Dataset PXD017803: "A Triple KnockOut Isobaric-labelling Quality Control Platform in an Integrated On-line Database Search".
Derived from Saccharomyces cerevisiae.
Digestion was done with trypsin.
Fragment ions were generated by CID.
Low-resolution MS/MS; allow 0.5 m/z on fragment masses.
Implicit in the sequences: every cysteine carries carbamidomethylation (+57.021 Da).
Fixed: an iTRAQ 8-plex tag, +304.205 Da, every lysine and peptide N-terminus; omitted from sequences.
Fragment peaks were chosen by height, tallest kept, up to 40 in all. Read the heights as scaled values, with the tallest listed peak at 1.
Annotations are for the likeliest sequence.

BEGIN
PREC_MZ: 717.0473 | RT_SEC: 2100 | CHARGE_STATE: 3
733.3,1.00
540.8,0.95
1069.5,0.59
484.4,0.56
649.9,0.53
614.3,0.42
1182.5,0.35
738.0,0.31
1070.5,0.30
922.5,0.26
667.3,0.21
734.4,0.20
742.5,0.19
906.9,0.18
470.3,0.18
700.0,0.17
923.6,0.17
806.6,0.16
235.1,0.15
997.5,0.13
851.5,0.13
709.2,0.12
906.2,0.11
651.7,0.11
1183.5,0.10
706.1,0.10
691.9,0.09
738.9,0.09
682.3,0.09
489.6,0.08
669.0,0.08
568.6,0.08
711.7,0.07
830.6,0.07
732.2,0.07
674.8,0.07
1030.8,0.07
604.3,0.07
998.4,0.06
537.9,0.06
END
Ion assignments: y5 667.3, y6 +A 738.0, y7 +I 851.5, y8 +A 922.5, y9 +F 1069.5, y10 +L 1182.5, y12^2 +PH 709.2, b3 +GEL 604.3, b4 +E 733.3, b5 +P 830.6, b6^2 +H 484.4, b7^2 +L 540.8, b8^2 +F 614.3, b9^2 +A 649.9, b10^2 +I 706.1, b12^2 +AE 806.6, b14^2 +EA 906.9, y12-H2O^2 700.0, y11-NH3^2 or y11-H2O^2 651.7, b4 isotope 734.4, y6 isotope 738.9, y8 isotope 923.6, y9 isotope 1070.5, y10 isotope 1183.5
Sequence: GELEPHLFAIAEEAYR (very strong, 99%)
Precursor error: +2.0 ppm | Source protein: Myosin-2 (MYO2, P19524) | Protein's organism: Saccharomyces cerevisiae | Stretches of unproven order: G1-L3, E13-A14, Y15-R16